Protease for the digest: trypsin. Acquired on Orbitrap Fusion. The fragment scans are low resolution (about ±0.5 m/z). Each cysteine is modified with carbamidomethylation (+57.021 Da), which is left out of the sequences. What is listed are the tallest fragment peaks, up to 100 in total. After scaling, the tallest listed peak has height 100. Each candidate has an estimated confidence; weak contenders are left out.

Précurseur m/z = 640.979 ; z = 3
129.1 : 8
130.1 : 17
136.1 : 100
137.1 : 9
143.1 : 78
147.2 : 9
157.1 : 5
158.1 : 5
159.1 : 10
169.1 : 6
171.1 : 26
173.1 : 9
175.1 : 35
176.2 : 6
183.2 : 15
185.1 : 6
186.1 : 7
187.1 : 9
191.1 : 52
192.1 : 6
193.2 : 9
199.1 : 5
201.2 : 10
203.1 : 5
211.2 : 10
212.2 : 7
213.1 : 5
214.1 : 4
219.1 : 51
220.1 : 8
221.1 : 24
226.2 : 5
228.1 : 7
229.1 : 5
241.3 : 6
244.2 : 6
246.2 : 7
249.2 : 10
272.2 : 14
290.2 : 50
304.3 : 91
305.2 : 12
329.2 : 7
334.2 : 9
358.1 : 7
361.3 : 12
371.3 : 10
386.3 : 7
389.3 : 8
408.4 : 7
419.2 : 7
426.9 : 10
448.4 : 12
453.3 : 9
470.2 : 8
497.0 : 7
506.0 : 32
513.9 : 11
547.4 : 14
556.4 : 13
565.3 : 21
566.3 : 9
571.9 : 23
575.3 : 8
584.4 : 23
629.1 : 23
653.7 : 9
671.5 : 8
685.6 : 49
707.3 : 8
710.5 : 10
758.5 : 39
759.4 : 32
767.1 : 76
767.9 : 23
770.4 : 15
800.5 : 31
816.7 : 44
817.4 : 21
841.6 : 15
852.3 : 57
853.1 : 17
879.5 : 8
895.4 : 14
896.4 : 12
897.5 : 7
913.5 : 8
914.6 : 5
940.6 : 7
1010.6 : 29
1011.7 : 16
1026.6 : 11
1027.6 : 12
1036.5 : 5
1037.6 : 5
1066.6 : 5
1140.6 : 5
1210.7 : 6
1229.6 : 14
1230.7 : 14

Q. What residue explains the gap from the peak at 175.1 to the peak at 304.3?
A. Gap 129.2: glutamate (E), residue mass 129.0.

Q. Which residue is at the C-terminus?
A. R = arginine.

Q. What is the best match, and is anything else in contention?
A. SMAVYLNGQGIPDRDER
Estimated confidence: firm, 99%

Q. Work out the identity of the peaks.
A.
ion	m/z
y1	175.1
y2	304.3
y3	419.2
y4	575.3
y10^2	571.9
y11^2	629.1
y12^2	685.6
y13^2	767.1
y14^2	816.7
y15^2	852.3
b2	219.1
b3	290.2
b4	389.3
y1-H2O	157.1
y6-NH3	770.4
b3-H2O	272.2
b4-H2O	371.3
b15-H2O^2	800.5
a2	191.1
immonium Y	136.1

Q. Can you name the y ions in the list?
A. y1, y2, y3, y4, y10, y11, y12, y13, y14 and y15.